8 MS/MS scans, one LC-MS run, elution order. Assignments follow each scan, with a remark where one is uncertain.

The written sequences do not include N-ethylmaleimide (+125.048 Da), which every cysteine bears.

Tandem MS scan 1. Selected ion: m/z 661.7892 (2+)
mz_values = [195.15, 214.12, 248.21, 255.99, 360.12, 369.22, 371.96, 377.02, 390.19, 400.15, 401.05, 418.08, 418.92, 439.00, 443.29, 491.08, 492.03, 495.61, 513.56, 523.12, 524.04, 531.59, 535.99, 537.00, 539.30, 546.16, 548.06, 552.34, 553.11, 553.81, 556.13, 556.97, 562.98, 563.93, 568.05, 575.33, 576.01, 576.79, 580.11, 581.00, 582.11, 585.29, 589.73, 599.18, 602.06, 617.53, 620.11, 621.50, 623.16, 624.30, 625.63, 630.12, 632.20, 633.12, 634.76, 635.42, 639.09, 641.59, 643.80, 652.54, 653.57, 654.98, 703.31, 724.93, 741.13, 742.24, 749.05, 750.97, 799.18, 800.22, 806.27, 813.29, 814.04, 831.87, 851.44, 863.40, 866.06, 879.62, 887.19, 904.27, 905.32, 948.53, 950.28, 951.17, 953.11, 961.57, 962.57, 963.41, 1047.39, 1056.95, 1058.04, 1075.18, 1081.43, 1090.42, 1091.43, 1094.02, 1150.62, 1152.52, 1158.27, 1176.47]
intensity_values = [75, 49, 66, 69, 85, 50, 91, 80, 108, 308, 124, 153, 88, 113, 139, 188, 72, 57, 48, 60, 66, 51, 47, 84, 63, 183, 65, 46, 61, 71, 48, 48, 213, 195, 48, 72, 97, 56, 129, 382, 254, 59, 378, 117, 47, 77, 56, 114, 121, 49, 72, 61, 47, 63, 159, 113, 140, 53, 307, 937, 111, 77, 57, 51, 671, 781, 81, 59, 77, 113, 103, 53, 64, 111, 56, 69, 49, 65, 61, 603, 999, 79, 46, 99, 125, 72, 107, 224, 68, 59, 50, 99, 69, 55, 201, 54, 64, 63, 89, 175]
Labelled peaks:
- 360.12: y3-NH3
- 377.02: y3
- 400.15: b4-H2O
- 418.08: b4
- 491.08: y4
- 492.03: y4 isotope
- 553.11: a5
- 581.00: b5
- 589.73: y9++
- 652.54: precursor-H2O++
- 741.13: y6
- 904.27: y7
- 1090.42: y8
- 1158.27: b10-NH3
Leading candidate: SGSWYSYNETK picked at isotope +1 0.80; SGSWYSYN[Deamidated]ETK 0.20
The extra dalton could be deamidation or an isotope peak.

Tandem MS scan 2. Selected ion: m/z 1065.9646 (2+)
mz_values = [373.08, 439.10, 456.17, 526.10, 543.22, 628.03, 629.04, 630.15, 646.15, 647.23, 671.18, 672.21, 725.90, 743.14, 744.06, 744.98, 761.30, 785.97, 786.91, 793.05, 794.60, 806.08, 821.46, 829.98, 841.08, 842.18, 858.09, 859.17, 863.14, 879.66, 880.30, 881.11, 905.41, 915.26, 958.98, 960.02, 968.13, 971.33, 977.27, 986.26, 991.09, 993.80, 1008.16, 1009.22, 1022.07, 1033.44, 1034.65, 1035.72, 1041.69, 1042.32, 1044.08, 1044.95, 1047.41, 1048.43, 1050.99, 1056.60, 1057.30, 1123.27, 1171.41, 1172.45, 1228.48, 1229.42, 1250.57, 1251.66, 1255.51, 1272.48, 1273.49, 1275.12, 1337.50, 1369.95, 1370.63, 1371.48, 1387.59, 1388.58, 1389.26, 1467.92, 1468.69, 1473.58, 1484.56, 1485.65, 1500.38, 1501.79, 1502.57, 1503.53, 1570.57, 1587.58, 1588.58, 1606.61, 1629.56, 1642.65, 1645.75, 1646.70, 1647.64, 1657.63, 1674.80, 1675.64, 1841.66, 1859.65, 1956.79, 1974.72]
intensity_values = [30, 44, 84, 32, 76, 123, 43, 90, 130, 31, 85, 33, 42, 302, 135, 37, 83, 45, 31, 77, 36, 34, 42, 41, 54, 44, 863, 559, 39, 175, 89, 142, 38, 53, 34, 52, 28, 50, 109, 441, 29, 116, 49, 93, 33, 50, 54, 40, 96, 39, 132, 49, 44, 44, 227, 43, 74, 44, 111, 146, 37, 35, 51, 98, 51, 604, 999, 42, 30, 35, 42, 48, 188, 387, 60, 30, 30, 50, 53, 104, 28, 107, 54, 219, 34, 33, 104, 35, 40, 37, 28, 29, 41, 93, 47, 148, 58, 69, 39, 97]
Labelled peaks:
- 373.08: b3
- 439.10: y4-NH3
- 456.17: y4
- 526.10: y5-NH3
- 543.22: y5
- 628.03: b5
- 629.04: b5 isotope
- 630.15: y6
- 743.14: b6
- 744.06: b6 isotope
- 841.08: b7-NH3
- 858.09: b7
- 859.17: b7 isotope
- 879.66: y15++
- 880.30: y8
- 993.80: y16++
- 1171.41: y10
- 1250.57: b10
- 1255.51: y11-NH3
- 1272.48: y11
- 1337.50: b11
- 1387.59: y12
- 1484.56: y13-H2O
- 1500.38: b12
- 1570.57: b13-NH3
- 1587.58: b13
- 1657.63: b14-NH3
- 1841.66: b16-NH3
Leading candidate: SGCVRDDTYQSYSSPSPR picked at isotope +1 0.98
Calculated mass: 2128.9120 Da; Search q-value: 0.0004; Protein match: Scavenger receptor cysteine-rich domain-containing protein DMBT1 (Dmbt1, Q60997)

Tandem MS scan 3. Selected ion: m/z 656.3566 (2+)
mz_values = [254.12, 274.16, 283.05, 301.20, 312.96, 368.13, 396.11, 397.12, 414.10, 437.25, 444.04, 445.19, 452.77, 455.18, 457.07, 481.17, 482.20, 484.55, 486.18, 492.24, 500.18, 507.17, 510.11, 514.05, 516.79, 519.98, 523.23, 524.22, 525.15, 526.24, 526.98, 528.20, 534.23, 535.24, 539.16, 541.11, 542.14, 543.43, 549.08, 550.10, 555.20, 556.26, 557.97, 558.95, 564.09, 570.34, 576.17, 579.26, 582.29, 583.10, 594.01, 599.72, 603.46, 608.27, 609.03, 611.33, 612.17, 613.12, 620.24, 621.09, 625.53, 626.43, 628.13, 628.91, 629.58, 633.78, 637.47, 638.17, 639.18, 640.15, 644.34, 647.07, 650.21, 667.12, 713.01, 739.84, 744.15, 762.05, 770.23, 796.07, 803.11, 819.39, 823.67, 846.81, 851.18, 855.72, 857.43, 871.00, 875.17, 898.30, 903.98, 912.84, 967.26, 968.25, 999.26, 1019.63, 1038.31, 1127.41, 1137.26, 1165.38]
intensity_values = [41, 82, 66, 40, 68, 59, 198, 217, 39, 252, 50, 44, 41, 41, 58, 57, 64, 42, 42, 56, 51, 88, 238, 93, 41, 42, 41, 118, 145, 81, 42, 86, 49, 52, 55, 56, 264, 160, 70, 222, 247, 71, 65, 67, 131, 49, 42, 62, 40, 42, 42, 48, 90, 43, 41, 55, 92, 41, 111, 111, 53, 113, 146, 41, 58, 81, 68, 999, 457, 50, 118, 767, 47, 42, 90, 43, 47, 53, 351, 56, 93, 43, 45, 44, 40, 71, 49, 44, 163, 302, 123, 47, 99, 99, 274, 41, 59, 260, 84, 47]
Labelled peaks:
- 274.16: y2
- 312.96: b4
- 396.11: b5-H2O
- 414.10: b5
- 437.25: y3
- 524.22: b6-H2O
- 525.15: b6-NH3
- 542.14: b6
- 550.10: y4
- 564.09: y10++
- 647.07: precursor-H2O++
- 713.01: y5
- 744.15: b8-H2O
- 770.23: y6
- 857.43: b9-H2O
- 875.17: b9
- 898.30: y7
- 999.26: y8
- 1038.31: b10
- 1127.41: y10
- 1137.26: b11
Leading candidate: AIGATQGYIYVR 0.99
Calculated mass: 1310.6983 Da; Error: +0.3 ppm; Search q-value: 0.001; Cleavage: one end was not made by the enzyme

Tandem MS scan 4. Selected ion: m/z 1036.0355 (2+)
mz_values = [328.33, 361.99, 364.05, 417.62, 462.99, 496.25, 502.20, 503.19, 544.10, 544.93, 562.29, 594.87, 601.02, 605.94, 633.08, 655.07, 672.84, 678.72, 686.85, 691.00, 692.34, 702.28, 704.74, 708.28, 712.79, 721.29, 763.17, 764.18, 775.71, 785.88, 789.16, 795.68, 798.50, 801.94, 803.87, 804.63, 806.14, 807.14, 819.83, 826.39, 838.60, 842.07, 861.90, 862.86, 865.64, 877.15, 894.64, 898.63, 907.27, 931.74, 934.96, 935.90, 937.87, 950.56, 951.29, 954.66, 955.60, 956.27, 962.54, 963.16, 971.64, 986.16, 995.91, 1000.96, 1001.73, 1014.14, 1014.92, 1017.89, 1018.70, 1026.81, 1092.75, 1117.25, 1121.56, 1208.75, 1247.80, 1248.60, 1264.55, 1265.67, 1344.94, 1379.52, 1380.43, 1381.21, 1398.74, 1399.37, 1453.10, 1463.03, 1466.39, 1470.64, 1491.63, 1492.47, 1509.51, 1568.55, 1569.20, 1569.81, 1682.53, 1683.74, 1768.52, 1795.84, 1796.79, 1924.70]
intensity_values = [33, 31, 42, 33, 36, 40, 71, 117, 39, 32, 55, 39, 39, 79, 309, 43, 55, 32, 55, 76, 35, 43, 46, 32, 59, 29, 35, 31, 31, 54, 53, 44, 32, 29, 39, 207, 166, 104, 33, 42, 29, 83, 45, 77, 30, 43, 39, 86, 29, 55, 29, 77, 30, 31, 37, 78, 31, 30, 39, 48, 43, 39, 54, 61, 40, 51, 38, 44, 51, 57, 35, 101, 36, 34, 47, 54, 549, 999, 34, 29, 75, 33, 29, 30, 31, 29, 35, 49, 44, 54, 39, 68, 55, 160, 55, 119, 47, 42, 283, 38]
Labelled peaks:
- 462.99: b4
- 502.20: y4
- 544.10: b5-H2O
- 562.29: b5
- 633.08: y12++
- 804.63: y15++
- 806.14: b7
- 807.14: b7 isotope
- 842.07: b16++
- 898.63: b17++
- 1264.55: y12
- 1379.52: y13
- 1380.43: b13-H2O
- 1491.63: y14-NH3
- 1568.55: b15
- 1682.53: b16
- 1795.84: b17
Leading candidate: VTFDVEDGPRGPQAVNIQK picked at isotope +1 0.80; VTFDVEDGPRGPQ[Deamidated]AVNIQK 0.15
The extra dalton could be deamidation or an isotope peak.

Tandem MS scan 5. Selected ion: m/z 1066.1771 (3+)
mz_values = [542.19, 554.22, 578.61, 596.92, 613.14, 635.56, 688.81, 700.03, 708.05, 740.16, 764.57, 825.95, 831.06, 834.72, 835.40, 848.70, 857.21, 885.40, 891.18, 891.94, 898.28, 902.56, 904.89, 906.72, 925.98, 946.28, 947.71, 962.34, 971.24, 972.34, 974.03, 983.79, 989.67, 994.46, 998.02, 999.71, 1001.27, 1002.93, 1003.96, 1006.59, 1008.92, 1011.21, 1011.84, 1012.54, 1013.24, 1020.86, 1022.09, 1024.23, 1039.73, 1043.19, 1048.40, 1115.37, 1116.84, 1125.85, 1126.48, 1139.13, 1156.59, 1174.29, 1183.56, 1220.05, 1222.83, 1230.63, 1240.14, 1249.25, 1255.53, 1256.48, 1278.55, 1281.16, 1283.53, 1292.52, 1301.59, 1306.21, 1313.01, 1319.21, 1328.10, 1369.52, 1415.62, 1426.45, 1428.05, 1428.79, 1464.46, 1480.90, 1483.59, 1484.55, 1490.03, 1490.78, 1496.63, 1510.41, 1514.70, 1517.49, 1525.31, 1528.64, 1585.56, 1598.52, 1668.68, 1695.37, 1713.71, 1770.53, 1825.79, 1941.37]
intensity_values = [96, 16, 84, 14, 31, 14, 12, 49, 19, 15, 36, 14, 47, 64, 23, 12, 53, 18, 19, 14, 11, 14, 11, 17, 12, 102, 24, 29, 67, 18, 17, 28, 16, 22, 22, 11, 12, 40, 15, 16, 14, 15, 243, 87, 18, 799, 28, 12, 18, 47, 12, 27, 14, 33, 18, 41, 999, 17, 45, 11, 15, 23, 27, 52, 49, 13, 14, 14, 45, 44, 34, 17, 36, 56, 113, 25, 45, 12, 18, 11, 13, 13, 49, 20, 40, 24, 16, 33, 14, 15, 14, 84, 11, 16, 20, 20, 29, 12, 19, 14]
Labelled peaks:
- 542.19: y5
- 578.61: y11++
- 613.14: y6
- 834.72: y17++
- 857.21: b16++
- 946.28: y9
- 962.34: b19-H2O++
- 971.24: b19++
- 983.79: y20++
- 1011.84: b20-H2O++
- 1020.86: b20++
- 1115.37: b10
- 1125.85: b22++
- 1156.59: y11
- 1183.56: b23++
- 1240.14: b24-H2O++
- 1249.25: b24++
- 1255.53: y12
- 1256.48: y12 isotope
- 1292.52: b25++
- 1301.59: b12
- 1313.01: y26++
- 1328.10: b26++
- 1369.52: y13
- 1415.62: b13
- 1483.59: y15
- 1490.03: b29++
- 1528.64: b14
- 1713.71: b16
Leading candidate: EVLTEGEHYGDANIGQGGNVPIDMSAPNIAK 0.99
Calculated mass: 3195.5143 Da; Error: -1.5 ppm; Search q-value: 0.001

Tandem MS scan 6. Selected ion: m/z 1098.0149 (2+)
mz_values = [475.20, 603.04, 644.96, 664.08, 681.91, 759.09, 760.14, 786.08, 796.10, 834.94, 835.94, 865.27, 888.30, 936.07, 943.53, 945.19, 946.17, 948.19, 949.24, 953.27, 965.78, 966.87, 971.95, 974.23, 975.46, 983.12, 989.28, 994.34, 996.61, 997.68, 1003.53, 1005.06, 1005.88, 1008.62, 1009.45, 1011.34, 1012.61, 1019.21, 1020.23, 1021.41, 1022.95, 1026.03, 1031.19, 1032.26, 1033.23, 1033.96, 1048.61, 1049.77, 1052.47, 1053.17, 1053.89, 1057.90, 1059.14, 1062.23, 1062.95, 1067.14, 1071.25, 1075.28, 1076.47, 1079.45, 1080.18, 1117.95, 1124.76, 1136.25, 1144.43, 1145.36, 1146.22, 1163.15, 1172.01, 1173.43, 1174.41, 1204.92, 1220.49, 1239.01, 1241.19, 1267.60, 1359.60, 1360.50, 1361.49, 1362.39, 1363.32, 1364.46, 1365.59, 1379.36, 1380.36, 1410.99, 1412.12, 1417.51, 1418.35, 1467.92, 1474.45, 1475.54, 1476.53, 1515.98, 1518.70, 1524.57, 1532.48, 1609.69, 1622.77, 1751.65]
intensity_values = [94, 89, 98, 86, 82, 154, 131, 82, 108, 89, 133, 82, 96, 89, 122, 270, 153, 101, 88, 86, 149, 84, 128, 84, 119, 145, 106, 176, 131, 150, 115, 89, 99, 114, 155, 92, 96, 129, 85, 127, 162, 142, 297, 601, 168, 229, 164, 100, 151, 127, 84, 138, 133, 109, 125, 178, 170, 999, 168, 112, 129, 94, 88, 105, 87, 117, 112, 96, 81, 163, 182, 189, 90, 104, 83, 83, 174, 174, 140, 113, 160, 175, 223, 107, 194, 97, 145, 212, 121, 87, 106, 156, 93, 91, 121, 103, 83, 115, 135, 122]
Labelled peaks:
- 475.20: y4
- 759.09: y7
- 945.19: y9
- 946.17: y9 isotope
- 1021.41: b9
- 1032.26: y18-H2O++
- 1173.43: y10
- 1359.60: y11
- 1360.50: y11 isotope
- 1417.51: b12-H2O
- 1418.35: b12-H2O isotope
- 1474.45: y12
- 1532.48: b13-NH3
Leading candidate: IGSSVEFDWCSVNAVQTAR picked at isotope +1 0.75; IGSSVEFDWCSVN[Deamidated]AVQTAR 0.15
The extra dalton could be deamidation or an isotope peak.

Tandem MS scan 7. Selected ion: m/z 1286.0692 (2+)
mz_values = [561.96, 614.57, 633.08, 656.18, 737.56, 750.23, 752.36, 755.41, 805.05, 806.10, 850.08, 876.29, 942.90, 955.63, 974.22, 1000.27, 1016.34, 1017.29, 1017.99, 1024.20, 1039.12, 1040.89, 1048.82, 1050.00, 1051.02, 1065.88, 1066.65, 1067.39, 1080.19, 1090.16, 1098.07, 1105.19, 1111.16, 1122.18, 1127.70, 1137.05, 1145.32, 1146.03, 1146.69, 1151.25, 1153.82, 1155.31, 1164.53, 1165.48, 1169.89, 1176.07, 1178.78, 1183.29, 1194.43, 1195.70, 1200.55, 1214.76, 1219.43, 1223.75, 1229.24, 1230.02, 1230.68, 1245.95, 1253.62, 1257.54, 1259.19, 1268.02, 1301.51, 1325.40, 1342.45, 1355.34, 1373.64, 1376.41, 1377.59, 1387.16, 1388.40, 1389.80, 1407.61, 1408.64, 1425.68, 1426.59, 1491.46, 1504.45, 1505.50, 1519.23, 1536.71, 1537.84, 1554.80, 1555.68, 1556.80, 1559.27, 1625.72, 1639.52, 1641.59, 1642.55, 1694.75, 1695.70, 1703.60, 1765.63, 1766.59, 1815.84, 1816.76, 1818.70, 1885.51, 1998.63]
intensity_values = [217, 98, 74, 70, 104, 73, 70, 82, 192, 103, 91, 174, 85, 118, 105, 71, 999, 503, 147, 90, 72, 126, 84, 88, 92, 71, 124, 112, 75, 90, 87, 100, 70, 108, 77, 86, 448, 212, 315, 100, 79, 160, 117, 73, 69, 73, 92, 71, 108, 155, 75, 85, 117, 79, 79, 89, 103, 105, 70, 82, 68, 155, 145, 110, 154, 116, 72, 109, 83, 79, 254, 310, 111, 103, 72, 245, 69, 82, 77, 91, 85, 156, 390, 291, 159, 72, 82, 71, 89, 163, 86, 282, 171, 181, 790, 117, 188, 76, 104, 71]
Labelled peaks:
- 876.29: y8
- 1164.53: b19++
- 1325.40: y12-NH3
- 1342.45: y12
- 1376.41: b10
- 1377.59: b10 isotope
- 1491.46: b11
- 1642.55: y14
- 1695.70: b13
- 1766.59: b14
Leading candidate: FYFIDNEHYFN[Deamidated]GFAPYEGDPK 0.55; FYFIDNEHYFNGFAPYEGDPK picked at isotope +1 0.05
The extra dalton could be deamidation or an isotope peak.

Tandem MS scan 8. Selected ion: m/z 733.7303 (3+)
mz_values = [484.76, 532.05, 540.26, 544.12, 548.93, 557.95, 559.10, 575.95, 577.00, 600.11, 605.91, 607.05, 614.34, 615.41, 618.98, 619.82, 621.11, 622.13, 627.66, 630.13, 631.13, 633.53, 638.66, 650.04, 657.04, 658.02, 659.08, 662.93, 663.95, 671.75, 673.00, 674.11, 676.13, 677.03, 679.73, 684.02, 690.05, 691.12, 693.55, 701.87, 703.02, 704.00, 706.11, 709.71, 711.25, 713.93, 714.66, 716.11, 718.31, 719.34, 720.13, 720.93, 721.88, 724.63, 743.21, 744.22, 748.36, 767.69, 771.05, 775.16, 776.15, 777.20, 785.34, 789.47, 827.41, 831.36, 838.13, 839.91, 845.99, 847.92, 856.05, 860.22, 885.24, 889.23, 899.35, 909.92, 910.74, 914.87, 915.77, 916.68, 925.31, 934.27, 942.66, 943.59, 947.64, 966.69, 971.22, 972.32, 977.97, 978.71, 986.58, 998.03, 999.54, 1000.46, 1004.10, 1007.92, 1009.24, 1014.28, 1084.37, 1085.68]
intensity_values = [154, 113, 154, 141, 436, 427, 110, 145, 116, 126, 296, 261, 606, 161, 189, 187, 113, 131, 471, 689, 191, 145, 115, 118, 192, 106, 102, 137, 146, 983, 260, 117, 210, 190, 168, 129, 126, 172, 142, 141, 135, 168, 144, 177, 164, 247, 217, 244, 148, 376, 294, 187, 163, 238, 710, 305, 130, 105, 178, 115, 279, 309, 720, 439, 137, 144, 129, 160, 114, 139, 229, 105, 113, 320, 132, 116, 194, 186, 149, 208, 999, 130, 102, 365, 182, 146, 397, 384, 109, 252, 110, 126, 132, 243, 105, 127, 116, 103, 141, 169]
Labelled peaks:
- 544.12: b5
- 557.95: b10++
- 614.34: b11++
- 630.13: y4
- 631.13: y4 isotope
- 671.75: b12++
- 743.21: y5
- 744.22: y5 isotope
- 785.34: b14++
- 885.24: b8
- 971.22: y7
- 1084.37: y8
Leading candidate: LPHPVLNNTQLDILCNIR picked at isotope +1 0.99
Calculated mass: 2197.1678 Da; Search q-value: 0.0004

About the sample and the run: The digest was prepared with trypsin. Data were collected with CID fragmentation on Orbitrap Fusion Lumos. The fragment scans are low resolution (about ±0.5 m/z).